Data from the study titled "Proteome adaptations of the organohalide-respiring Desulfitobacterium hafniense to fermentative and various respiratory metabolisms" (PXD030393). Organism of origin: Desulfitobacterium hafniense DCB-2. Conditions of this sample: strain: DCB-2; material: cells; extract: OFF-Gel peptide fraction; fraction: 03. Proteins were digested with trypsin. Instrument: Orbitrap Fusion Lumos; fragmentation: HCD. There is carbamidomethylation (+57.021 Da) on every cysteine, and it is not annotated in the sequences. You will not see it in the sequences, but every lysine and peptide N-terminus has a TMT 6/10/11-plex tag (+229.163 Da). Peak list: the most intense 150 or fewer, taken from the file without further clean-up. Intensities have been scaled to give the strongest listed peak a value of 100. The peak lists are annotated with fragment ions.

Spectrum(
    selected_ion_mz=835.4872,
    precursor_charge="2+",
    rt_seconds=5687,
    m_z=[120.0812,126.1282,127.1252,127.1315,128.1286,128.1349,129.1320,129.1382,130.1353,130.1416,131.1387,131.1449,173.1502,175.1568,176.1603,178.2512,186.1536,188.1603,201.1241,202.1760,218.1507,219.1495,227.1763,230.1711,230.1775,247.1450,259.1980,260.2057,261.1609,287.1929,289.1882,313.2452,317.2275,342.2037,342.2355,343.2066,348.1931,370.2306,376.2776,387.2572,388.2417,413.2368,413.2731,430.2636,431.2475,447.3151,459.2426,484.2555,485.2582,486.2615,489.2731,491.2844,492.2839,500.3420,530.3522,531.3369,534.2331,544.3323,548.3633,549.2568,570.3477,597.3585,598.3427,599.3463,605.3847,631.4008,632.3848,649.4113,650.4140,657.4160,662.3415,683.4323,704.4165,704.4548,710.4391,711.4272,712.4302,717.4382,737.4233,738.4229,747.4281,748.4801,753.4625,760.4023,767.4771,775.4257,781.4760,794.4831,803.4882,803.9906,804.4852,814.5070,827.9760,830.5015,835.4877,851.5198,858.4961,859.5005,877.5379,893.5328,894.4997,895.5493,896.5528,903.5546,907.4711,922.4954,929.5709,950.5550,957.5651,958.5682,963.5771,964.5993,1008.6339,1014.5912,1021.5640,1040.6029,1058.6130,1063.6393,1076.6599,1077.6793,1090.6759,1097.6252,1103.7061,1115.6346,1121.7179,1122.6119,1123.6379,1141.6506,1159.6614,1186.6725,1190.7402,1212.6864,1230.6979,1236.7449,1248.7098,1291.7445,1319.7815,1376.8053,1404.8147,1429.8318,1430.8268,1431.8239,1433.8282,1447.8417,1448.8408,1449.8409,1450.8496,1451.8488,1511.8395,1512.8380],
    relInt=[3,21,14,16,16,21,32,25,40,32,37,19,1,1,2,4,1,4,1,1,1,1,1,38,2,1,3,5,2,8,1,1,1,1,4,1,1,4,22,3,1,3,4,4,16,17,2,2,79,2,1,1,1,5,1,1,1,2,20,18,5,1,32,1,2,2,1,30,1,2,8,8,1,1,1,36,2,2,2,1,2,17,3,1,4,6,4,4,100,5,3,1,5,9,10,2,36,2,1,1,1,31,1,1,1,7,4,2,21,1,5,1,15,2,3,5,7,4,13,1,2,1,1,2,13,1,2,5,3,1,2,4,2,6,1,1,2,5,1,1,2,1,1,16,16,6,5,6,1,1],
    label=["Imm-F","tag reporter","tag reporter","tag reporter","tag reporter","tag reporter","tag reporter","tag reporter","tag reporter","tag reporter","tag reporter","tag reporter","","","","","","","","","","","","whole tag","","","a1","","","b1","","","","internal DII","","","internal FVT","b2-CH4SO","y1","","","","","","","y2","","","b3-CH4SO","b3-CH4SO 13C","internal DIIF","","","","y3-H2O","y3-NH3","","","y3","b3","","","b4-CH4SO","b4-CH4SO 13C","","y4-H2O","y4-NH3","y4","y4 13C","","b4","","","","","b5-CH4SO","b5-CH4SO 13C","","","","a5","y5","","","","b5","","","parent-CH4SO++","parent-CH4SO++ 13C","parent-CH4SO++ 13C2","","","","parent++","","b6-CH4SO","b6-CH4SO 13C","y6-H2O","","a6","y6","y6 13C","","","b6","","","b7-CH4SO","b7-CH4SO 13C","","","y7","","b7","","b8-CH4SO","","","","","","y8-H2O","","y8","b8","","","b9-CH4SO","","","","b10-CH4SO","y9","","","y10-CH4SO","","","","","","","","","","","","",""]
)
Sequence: GM[+15.9949]DIIFVTTAK
ID confidence: firm
Not ruled out: n/a
Modifications: oxidation on M2
Chemical formula: C70[13C]8H130N14[15N]2O21S
Precursor mass error: +4.3 ppm
Matched intensity: 77%
Cleavages seen: 10 of 10
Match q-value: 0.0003
Protein's organism: Desulfitobacterium hafniense
Neutral mass: 1668.960 Da
Stretches of unproven order: none